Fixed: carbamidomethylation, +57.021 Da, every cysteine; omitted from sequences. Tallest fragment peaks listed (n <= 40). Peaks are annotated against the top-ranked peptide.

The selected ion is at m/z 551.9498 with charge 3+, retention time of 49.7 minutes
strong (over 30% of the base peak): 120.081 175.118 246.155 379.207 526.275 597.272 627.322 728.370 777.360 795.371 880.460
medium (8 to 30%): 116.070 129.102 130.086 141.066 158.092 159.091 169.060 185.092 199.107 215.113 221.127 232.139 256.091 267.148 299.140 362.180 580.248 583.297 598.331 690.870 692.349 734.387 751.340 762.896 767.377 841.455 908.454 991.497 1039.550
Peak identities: 120.081 imm F, 158.092 y1-NH3, 169.060 b2-H2O, 175.118 y1, 199.107 internal PT, 215.113 y2-NH3, 232.139 y2, 256.091 b3-H2O, 299.140 b6-H2O++, 362.180 y3-NH3, 379.207 y3, 526.275 y4, 597.272 b6-H2O, 598.331 y10++, 627.322 y5, 690.870 y12++, 728.370 y6, 734.387 y13++, 762.896 y14++, 795.371 b8-H2O, 841.455 y7, 908.454 b9-H2O, 1039.550 y9
Proposed sequence: EGSGQRPTLTTFFGR
Confidence: high, 99%
Modified residues: none | Elemental formula: C72H112N22O23 | Bonds covered: 12 of 14 | Protein: SPN protein (SPN, F6RKW3) | Species: Bos taurus | Precursor neutral mass: 1652.828 Da

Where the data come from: Sample source (organism): Bos taurus. The sample: strain: TBL20 (BL20 infected with Theileria annulata Hissar); material: extracellular vesicles from culture supernatant; treatment: Theileria annulata infection; time: 12 hours conditioning; medium: RPMI with 20% EV-depleted fetal calf serum; extract: ultracentrifugation EV pellet, tryptic digest. The protease here was trypsin. MS used: Q Exactive.